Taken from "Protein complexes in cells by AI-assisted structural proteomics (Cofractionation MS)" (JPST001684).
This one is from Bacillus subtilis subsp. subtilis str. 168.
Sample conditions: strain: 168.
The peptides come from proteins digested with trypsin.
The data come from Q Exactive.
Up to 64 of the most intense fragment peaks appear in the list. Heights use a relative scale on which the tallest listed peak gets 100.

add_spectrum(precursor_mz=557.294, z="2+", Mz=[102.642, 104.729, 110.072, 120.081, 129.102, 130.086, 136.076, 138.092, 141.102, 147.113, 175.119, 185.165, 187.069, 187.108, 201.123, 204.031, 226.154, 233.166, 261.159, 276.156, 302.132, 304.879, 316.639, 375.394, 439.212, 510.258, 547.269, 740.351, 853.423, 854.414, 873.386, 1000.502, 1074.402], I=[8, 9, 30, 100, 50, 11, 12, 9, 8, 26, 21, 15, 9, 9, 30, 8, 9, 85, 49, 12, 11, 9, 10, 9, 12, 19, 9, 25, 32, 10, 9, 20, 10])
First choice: IFLTEAYEK (very high, 99%)
Molecular formula: C53H80N10O16; Theoretical neutral mass: 1112.5754 Da; Intensity explained: 65%; Backbone bonds with an ion: 7 of 8; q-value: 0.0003; Protein: Tyrosine recombinase XerC (xerC, P39776); Position in protein: 58-66; Measured neutral mass: 1112.573 Da; Order taken from the database: T4-E5
Ions assigned: {"imm. F": 120.081, "y1-H2O": 129.102, "y1-NH3": 130.086, "imm. Y": 136.076, "y1": 147.113, "a2": 233.166, "b2": 261.159, "y2": 276.156, "y3": 439.212, "y4": 510.258, "y6": 740.351, "y7": 853.423, "y8": 1000.502}